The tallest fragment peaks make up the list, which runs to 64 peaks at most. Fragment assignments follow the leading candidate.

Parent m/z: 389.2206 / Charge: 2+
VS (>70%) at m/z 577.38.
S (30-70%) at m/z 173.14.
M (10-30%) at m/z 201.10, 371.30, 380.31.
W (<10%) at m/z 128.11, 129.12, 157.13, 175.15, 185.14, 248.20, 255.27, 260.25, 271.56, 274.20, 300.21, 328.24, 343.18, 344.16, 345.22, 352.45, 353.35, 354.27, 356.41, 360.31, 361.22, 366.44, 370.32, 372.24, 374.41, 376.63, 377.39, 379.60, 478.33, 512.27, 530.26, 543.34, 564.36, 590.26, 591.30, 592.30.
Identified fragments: [(248.20, "y2 +TK"), (377.39, "y3 +E"), (478.33, "y4 +T"), (577.38, "y5 +V"), (201.10, "b2 +TV"), (300.21, "b3 +V"), (173.14, "a2"), (380.31, "p-H2O++")]
Sequence: TVVTETK (confidence 98%)
Theoretical neutral mass: 776.4280 Da; Explained intensity: 67%; Bonds covered: 4 of 6; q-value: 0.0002; Species: Haloferax volcanii; Measured neutral mass: 776.427 Da; Stretches of unproven order: T1-V2, T6-K7

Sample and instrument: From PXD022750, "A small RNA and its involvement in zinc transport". The sample was taken from Haloferax volcanii. Proteins were digested with trypsin. MS2 spectra: CID, acquired on LTQ Orbitrap Velos. Fragments were measured at unit resolution, so match them within 0.5 m/z.